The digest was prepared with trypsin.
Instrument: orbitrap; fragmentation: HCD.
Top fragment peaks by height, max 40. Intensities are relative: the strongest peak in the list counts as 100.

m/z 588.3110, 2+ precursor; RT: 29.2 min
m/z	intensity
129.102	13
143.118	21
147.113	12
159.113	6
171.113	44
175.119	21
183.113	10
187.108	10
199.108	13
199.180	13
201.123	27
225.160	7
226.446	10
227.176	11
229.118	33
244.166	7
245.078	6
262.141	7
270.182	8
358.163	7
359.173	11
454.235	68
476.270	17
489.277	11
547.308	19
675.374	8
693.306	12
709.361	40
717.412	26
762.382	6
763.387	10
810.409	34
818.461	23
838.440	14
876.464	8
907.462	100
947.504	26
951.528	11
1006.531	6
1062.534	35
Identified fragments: y1 = 147.113 | y2 = 262.141 | y4 = 476.270 | y5 = 547.308 | y7 = 717.412 | y8 = 818.461 | y9 = 947.504 | y10 = 1062.534 | b2 = 229.118 | b3 = 358.163 | y1-H2O = 129.102 | a2 = 201.123
Matches: {"IDETGLATLDK": "secure"}
Formula: C50H86N12O20
Cleavages seen: 8 of 10
Neutral mass: 1174.607 Da
Order not shown by the fragments: G5-L6, T8-L9